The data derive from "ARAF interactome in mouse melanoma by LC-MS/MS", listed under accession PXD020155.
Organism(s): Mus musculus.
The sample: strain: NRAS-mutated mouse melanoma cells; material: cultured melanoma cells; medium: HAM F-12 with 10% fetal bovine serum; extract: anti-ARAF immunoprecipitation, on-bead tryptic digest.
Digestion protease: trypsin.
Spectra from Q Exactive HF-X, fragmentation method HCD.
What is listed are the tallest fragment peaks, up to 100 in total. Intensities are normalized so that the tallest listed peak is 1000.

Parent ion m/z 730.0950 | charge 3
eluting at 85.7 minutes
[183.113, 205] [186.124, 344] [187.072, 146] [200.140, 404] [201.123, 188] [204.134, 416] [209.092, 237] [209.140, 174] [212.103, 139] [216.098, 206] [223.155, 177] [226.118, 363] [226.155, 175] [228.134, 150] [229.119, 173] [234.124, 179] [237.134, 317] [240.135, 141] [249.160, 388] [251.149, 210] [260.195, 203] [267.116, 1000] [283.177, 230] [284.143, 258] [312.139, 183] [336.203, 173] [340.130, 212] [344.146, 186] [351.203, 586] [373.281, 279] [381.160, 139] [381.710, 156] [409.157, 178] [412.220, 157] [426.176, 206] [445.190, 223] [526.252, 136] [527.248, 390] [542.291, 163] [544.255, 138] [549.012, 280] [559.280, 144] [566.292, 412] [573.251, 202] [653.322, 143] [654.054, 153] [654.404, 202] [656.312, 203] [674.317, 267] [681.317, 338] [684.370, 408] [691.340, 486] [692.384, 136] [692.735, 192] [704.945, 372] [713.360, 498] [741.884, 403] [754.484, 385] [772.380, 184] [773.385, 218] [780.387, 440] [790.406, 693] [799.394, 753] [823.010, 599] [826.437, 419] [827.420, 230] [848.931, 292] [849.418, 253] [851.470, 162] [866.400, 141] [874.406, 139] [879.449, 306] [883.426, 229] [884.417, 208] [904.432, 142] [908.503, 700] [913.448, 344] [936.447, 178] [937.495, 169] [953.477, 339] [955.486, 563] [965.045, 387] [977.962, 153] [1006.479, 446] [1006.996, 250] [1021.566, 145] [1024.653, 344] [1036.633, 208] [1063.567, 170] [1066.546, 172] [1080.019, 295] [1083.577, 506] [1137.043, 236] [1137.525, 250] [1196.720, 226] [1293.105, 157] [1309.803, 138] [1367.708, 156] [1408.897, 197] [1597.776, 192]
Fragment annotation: 908.50 is b17(2+), 823.01 is y15(2+), 780.39 is b7, 965.05 is b18(2+), 754.48 is y14(2+), 704.95 is y13(2+), 1024.65 is y9, 681.32 is b6, 879.45 is b8, 373.28 is y3, 1196.72 is y11, 445.19 is b4, 260.20 is y2, 1408.90 is y13, 201.12 is a2, 344.15 is b3, 336.20 is int(VHV), 229.12 is b2, 1063.57 is b10, 654.05 is y18(3+), 1021.57 is b19(2+), 653.32 is a6, 1309.80 is y12, 544.26 is b5, 526.25 is b5-H2O
Potential peptides:
- LDDTVHVVIATPGRILDLIK [99%]
PTMs: none
Elemental formula: C99H170N26O29
Precursor mass error: +0.2 ppm
Matched intensity: 25%
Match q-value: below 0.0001
Protein: Probable ATP-dependent RNA helicase DDX6 (Ddx6, P54823)
Organism: Mus musculus
Residues whose order the peaks leave open: L1-D2, P12-D17